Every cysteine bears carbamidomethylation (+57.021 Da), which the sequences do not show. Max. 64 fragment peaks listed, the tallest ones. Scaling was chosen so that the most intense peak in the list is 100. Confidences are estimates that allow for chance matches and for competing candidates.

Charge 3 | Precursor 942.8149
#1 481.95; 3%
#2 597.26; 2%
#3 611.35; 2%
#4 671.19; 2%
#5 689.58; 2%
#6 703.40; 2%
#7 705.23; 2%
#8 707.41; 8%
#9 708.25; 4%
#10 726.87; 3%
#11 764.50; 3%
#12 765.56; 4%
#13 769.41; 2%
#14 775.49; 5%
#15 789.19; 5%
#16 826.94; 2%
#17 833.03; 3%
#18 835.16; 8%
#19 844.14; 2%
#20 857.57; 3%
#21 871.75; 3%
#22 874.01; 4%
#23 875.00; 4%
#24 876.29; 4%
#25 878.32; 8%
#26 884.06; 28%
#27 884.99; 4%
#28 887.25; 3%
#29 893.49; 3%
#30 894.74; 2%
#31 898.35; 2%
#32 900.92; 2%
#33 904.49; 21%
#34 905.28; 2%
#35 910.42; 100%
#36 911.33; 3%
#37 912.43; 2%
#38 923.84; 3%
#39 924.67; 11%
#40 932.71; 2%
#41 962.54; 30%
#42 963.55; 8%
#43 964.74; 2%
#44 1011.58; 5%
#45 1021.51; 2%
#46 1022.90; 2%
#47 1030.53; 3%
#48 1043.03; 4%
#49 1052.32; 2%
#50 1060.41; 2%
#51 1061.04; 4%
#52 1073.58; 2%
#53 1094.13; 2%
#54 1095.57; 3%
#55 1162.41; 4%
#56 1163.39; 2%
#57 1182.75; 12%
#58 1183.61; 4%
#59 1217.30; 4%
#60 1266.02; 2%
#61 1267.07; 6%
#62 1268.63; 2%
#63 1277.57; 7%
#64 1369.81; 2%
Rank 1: S[Phospho]KS[Phospho]PPKVPIVIQDDSLPTGPPPQIR, probability 0.98
Chemical formula: C120H202N32O42P2
Monoisotopic mass: 2825.4130 Da
Mass error: +3.5 ppm
Intensity explained: 58%
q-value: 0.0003
Species: Mus musculus
Residues whose order the peaks leave open: S1-S3, P4-V10, I11-D13, P17-T18, P20-R25
Interpreted peaks: 707.41 -> y(6), 764.50 -> y(7) +G, 962.54 -> y(9) +PT, 1182.75 -> y(22)++, 597.26 -> b(10)++, 775.49 -> b(13)++ +IQD, 833.03 -> b(14)++ +D, 876.29 -> b(15)++ +S, 1217.30 -> y(23)-H3PO4++, 1095.57 -> b(10)-H3PO4, 924.67 -> b(16)-NH3++, 1011.58 -> b(19)-H3PO4++, 884.06 -> b(16)-H3PO4++ or b(7), 910.42 -> parent-H3PO4+++, 708.25 -> y(6) isotope, 963.55 -> y(9) isotope

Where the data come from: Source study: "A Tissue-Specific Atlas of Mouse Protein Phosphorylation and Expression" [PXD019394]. The biological material was derived from Mus musculus. Part of a tissue atlas of mouse protein expression and phosphorylation across nine tissues. These runs hold brain protein expression profiled by GeLC-MS, with 12 gel slices, and testis phosphoproteome profiled by SCX fractionation and IMAC enrichment, with 12 fractions each injected twice. Experimental condition: run type: fraction series; material: testis; extract: phosphopeptides, SCX-IMAC enrichment; fraction: 7. Proteolysis was carried out with trypsin. Fragmentation: CID; instrument: LTQ Orbitrap. Fragments were measured at unit resolution, so match them within 0.5 m/z.